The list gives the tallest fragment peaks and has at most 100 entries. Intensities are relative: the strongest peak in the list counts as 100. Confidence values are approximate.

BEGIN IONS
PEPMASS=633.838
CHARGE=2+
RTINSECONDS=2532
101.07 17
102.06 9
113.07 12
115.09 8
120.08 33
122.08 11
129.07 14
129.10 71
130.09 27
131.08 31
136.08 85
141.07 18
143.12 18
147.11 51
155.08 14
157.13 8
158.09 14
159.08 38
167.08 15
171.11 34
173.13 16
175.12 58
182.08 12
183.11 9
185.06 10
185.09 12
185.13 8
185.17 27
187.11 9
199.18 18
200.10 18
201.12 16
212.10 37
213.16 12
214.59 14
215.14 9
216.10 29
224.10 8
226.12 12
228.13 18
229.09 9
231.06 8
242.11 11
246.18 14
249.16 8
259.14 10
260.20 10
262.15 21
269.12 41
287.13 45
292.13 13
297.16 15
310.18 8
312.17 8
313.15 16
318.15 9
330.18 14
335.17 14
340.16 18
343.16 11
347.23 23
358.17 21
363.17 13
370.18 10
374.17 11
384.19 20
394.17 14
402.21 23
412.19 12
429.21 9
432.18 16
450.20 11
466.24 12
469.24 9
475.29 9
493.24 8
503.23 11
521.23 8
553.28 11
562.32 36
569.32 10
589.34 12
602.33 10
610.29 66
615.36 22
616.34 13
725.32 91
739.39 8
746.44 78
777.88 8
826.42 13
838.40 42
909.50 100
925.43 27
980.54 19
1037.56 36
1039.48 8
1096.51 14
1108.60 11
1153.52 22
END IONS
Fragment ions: 147.11: y1, 246.18: y2, 347.23: y3, 475.29: y4, 562.32: y5, 746.44: y7, 909.50: y8, 980.54: y9, 1037.56: y10, 1108.60: y11, 159.08: b2, 287.13: b4, 358.17: b5, 521.23: b6, 129.10: y1-H2O, 130.09: y1-NH3, 141.07: b2-H2O, 212.10: b3-H2O, 269.12: b4-H2O, 340.16: b5-H2O, 503.23: b6-H2O, 131.08: a2, 259.14: a4, 330.18: a5, 493.24: a6, 200.10: AGA internal, 216.10: SAG internal, 292.13: GAY internal, 363.17: AGAY internal, 101.07: imm Q, 136.08: imm Y
Proposed peptides:
1) ASAGAYIASQTVK [99%]
Monoisotopic mass: 1265.6616 Da; Cleavages seen: 10 of 12; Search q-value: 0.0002

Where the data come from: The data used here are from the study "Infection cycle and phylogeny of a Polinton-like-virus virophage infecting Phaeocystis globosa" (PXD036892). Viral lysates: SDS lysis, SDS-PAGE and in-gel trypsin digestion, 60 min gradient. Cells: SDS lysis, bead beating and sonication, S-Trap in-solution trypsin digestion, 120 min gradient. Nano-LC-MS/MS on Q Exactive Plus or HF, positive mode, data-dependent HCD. Conditions of this sample: method: Q Exactive HF. Proteins were digested with trypsin. Fragmentation | HCD.